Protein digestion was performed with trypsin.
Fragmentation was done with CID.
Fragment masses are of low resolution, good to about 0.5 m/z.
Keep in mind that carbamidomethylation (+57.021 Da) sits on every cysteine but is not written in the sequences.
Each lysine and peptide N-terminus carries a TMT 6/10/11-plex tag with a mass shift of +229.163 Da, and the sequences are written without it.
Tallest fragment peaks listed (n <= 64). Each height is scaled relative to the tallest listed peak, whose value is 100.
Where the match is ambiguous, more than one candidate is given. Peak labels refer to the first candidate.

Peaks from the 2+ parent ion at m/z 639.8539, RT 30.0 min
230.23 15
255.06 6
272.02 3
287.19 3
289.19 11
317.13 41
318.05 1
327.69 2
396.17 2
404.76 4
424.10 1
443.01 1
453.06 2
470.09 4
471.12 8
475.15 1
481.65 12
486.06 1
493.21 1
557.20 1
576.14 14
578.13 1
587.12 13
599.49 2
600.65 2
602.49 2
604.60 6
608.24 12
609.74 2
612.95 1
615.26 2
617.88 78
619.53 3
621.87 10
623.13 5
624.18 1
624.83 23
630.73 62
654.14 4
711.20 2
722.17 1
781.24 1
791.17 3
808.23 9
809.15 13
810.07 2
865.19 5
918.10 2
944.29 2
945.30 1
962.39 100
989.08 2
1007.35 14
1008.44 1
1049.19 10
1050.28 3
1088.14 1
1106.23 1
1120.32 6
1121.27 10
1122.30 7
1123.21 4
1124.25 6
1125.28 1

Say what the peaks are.
272.02 (y2); 470.09 (y4); 654.14 (y6); 711.20 (y7); 808.23 (y8); 404.76 (y8++); 865.19 (y9); 962.39 (y10); 481.65 (y10++); 317.13 (b1); 471.12 (b3); 809.15 (b7); 1007.35 (b9); 255.06 (y2-NH3); 944.29 (y10-H2O); 289.19 (a1); 630.73 (precursor-H2O++); 810.07 (b7 13C); 1008.44 (b9 13C)

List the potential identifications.
SPGPGPSPTPR - 0.99

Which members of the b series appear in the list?
b1, b3, b7 and b9.

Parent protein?
Calmodulin-regulated spectrin-associated protein 3 (Camsap3, Q80VC9), residues 767 to 777.

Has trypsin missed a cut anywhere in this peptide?
None were missed.

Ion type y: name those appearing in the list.
y2, y4, y6, y7, y8, y9 and y10.